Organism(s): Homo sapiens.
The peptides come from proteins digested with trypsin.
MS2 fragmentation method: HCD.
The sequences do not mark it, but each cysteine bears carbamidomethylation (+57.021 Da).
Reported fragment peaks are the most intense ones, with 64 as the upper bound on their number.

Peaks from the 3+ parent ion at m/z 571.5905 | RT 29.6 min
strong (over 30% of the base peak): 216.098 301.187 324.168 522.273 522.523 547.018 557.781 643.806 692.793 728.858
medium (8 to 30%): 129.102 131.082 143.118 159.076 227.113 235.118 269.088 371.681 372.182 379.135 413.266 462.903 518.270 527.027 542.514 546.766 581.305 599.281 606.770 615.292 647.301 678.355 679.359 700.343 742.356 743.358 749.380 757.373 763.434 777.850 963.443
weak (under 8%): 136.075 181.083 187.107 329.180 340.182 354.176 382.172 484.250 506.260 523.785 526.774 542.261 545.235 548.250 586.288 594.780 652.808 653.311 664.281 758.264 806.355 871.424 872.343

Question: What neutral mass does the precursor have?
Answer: The expression (m/z − 1.00728) × 3 evaluates to 1711.750 Da.

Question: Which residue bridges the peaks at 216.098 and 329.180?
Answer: gap=113.082; residue=leucine or isoleucine (L/I); residue mass=113.084

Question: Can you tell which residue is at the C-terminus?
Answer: Alanine [A].

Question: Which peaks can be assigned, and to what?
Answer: y2 +HA (227.113); y3 +P (324.168); y7 (872.343); y10²⁺ +SRP (606.770); y11²⁺ +D (664.281); y12²⁺ +G (692.793); y14²⁺ +GI (777.850); y15²⁺ +G (806.355); b2 +TG (159.076); b3 +G (216.098); b4 +I (329.180); y8-H3PO4 (871.424); y10-H3PO4²⁺ (557.781); y11-H3PO4²⁺ (615.292); y12-H3PO4²⁺ (643.806); y13-H3PO4²⁺ (700.343); y14-H3PO4²⁺ (728.858); y15-H3PO4²⁺ (757.373); a2 (131.082); a4 (301.187); int(HP) (235.118)

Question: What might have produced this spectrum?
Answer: TGGIGDSRPPS[Phospho]FHPHA
Assignment confidence: 90%
Close rivals: TGGIGDS[Phospho]RPPSFHPHA (5%)

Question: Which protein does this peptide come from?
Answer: Segment polarity protein dishevelled homolog DVL-3 (DVL3, Q92997), residues 106 to 121.

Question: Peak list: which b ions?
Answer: b2, b3 and b4.

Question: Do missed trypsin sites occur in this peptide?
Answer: None present.

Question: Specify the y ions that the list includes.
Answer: y2, y3, y7, y10, y11, y12, y14 and y15.